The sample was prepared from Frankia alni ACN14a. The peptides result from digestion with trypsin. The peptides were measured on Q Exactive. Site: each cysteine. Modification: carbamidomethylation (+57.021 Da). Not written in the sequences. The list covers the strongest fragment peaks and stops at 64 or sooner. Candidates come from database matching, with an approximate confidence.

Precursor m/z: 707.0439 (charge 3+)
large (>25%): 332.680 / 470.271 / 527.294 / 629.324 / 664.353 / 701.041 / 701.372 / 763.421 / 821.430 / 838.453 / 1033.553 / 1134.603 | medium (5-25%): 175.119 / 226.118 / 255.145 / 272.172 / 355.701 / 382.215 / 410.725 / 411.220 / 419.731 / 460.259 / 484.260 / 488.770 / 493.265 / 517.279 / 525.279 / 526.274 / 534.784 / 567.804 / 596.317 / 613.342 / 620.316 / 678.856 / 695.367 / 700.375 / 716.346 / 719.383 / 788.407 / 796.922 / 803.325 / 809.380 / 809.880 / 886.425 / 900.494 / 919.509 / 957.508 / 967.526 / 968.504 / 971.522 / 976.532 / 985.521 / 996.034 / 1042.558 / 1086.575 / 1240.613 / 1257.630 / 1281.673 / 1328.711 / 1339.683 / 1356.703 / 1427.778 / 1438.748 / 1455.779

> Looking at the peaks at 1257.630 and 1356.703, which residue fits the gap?
Peak-to-peak difference 99.073; matches valine (V), residue mass 99.068.

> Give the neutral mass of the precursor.
The expression (m/z − 1.00728) × 3 evaluates to 2118.110 Da.

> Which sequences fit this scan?
QGSLRAPQFTGGGVVHGPTPR
Assignment confidence: 0.99
Close rivals: none

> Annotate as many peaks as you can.
175.119 [y1]; 272.172 [y2]; 470.271 [y4]; 527.294 [y5]; 664.353 [y6]; 332.680 [y6++]; 763.421 [y7]; 382.215 [y7++]; 919.509 [y9]; 460.259 [y9++]; 976.532 [y10]; 488.770 [y10++]; 1033.553 [y11]; 517.279 [y11++]; 1134.603 [y12]; 567.804 [y12++]; 1281.673 [y13]; 967.526 [y19++]; 996.034 [y20++]; 613.342 [b6]; 355.701 [b7++]; 838.453 [b8]; 419.731 [b8++]; 985.521 [b9]; 493.265 [b9++]; 1086.575 [b10]; 1257.630 [b13]; 629.324 [b13++]; 1356.703 [b14]; 678.856 [b14++]; 1455.779 [b15]; 796.922 [b16++]; 255.145 [y2-NH3]; 525.279 [b5-NH3]; 596.317 [b6-NH3]; 821.430 [b8-NH3]; 410.725 [b8-H2O++]; 411.220 [b8-NH3++]; 968.504 [b9-NH3]; 484.260 [b9-H2O++]; 534.784 [b10-H2O++]; 1240.613 [b13-NH3]; 620.316 [b13-H2O++]; 1339.683 [b14-NH3]; 1438.748 [b15-NH3]; 719.383 [b15-H2O++]; 788.407 [b16-NH3++]; 1328.711 [a14]; 1427.778 [a15]; 701.041 [prec-H2O+++]; 701.372 [prec-NH3+++]; 226.118 [internal-PQ]

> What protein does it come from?
Large ribosomal subunit protein uL4 (rplD, Q0RRS0), residues 89 to 109.

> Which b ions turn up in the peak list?
b6, b7, b8, b9, b10, b13, b14, b15 and b16.